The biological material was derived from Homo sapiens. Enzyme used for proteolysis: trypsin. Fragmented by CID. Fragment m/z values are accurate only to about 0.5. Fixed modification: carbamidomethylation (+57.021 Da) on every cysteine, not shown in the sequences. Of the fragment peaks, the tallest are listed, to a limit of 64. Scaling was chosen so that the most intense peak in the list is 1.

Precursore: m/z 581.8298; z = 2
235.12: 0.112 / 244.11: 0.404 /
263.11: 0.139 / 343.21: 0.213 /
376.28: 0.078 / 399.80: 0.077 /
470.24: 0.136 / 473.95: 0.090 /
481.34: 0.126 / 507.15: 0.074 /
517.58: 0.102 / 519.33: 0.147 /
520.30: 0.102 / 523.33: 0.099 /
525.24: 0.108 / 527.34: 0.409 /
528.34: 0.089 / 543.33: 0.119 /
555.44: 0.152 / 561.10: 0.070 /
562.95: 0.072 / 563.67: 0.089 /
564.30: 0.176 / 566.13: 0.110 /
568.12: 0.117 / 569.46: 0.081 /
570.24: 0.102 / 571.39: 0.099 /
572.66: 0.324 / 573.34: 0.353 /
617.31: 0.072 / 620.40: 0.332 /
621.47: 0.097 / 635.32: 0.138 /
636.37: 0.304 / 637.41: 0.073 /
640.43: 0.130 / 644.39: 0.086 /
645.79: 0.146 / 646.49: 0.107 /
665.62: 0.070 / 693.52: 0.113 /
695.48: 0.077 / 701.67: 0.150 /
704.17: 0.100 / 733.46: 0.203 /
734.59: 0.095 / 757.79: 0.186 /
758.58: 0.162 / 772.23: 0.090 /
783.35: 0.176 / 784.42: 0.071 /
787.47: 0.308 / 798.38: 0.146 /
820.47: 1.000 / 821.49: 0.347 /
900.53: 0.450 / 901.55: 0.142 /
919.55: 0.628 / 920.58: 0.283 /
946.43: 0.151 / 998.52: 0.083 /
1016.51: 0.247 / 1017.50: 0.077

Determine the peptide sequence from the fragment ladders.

Precursor: m/z 581.8298; charge: 2+; neutral mass: 1161.645 Da.

y ladder, read from the C-terminal end, beginning with water plus a proton (19.018):
y2 244.11: +225.09 = tentatively K/Q + P, order unknown
y4 470.24: +226.13 = tentatively E + P, or L/I + L/I, order unknown
y5 527.34: +57.10 = G
y6 640.43: +113.09 = L/I
y7 787.47: +147.04 = F
y8 900.53: +113.06 = L/I
Intact peptide (MH+) less the final y ion: 262.12 = tentatively D + F, or D + M(+15.99), or M + M, or V + Y, order unknown

Stepping through the b ions from the N-terminus, beginning from a proton (1.007):
b2 263.11: +262.10 = tentatively D + F, or D + M(+15.99), or M + M, or V + Y, order unknown
b3 376.28: +113.17 = L/I
b4 523.33: +147.05 = F
b5 636.37: +113.04 = L/I
b6 693.52: +57.15 = G
b8 919.55: +226.03 = tentatively E + P, or L/I + L/I, order unknown
b9 1016.51: +96.96 = P
MH+ - H2O - last b ion: 128.13 = K/Q

What the steps support is <gap 262.10>LFLG<gap 226.03>P(K/Q); they leave the rest open. Any L could be I.

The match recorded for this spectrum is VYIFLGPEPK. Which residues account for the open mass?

- VY: calculated 262.132, observed 262.10
- PE: calculated 226.095, observed 226.03
Calculated mass 1161.643 Da; observed 1161.645 Da.

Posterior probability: 99%
Labelled peaks: 235.12 (a2) | 244.11 (y2) | 263.11 (b2) | 376.28 (b3) | 470.24 (y4) | 523.33 (b4) | 527.34 (y5) | 528.34 (y5 isotope) | 572.66 (parent-H2O++) | 636.37 (b5) | 637.41 (b5 isotope) | 640.43 (y6) | 693.52 (b6) | 787.47 (y7) | 900.53 (y8) | 901.55 (y8 isotope) | 919.55 (b8) | 920.58 (b8 isotope) | 998.52 (b9-H2O) | 1016.51 (b9) | 1017.50 (b9 isotope)